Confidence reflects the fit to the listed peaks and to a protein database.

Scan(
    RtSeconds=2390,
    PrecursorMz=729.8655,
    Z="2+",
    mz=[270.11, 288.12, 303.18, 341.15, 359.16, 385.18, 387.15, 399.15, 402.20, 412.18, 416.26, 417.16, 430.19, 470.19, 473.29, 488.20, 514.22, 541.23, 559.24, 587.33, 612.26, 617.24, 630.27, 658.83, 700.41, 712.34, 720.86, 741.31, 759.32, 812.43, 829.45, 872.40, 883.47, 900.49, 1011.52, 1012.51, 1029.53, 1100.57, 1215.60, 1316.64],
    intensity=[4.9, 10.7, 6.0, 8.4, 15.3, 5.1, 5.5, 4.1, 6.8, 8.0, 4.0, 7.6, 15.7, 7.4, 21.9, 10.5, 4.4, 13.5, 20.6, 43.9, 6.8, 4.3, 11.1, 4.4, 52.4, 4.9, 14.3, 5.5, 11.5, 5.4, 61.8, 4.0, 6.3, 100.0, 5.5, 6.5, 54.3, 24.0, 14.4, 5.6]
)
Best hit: AATDAEAELNGLQR (prob. 0.99)
PTMs: none; Molecular formula: C59H99N19O24; Precursor error: +3.7 ppm; Bonds covered: 11 of 13; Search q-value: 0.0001; Protein: Tropomyosin (EDS130_LOCUS1051, A0A813N2Z0); Precursor neutral mass: 1457.716 Da; Residues the ladder does not order: Q13-R14
Peak annotations: 900.49 = y8; 829.45 = y7; 1029.53 = y9; 700.41 = y6; 587.33 = y5; 1100.57 = y10; 473.29 = y4; 559.24 = b6; 430.19 = b5; 359.16 = b4; 1215.60 = y11; 720.86 = parent-H2O 2+; 541.23 = b6-H2O; 759.32 = b8; 630.27 = b7; 288.12 = internal ATD; 341.15 = b4-H2O; 412.18 = b5-H2O; 417.16 = internal TDAE; 402.20 = a5; 612.26 = b7-H2O; 1012.51 = y9-NH3; 883.47 = y8-NH3; 303.18 = y2; 1316.64 = y12; 1011.52 = y9-H2O; 741.31 = b8-H2O; 387.15 = internal DAEA; 812.43 = y7-NH3; 270.11 = internal ATD-H2O; 658.83 = y12 2+; 872.40 = b9; 416.26 = y3

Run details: Derived from Adineta vaga. Peptides were produced with trypsin as the protease. Instrument: timsTOF Pro.